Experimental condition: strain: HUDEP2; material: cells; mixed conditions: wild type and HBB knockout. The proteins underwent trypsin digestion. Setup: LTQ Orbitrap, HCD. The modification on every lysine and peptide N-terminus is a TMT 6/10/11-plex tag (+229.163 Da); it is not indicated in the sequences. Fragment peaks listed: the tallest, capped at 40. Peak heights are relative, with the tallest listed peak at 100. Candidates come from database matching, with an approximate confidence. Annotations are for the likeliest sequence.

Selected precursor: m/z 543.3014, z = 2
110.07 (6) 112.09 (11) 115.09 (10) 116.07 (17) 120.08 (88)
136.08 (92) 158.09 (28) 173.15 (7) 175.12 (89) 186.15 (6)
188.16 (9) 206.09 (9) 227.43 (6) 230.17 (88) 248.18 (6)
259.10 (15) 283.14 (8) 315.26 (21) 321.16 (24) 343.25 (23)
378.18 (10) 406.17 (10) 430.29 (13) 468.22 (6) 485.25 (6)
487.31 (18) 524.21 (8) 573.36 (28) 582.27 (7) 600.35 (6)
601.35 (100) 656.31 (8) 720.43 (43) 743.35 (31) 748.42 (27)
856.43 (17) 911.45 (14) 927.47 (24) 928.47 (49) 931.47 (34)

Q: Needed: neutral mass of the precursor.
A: The expression (m/z − 1.00728) × 2 evaluates to 1084.588 Da.

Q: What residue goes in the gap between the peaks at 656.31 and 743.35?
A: Difference 87.04, in line with serine (S) (residue mass 87.03).

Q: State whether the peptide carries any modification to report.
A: Negative.

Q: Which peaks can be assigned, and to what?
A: 601.35 b4, 136.08 Imm-Y, 175.12 y1, 230.17 intact tag, 120.08 Imm-F, 720.43 a5, 743.35 y6, 158.09 y1-NH3, 573.36 a4, 748.42 b5, 321.16 y2-NH3, 343.25 b1, 315.26 a1, 487.31 b3, 259.10 int. SGN, 430.29 b2, 112.09 Imm-R-NH3, 406.17 int. SGNF, 656.31 y5, 582.27 y4-NH3, 468.22 y3-NH3, 485.25 y3

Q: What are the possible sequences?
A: {"ISGNFYR": "firm, 99%"}

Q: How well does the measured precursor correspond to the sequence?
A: Error +1.3 ppm vs. calculated m/z 543.3007.

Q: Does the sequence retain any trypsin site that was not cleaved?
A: It has none.

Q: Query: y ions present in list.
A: y1, y3, y5 and y6.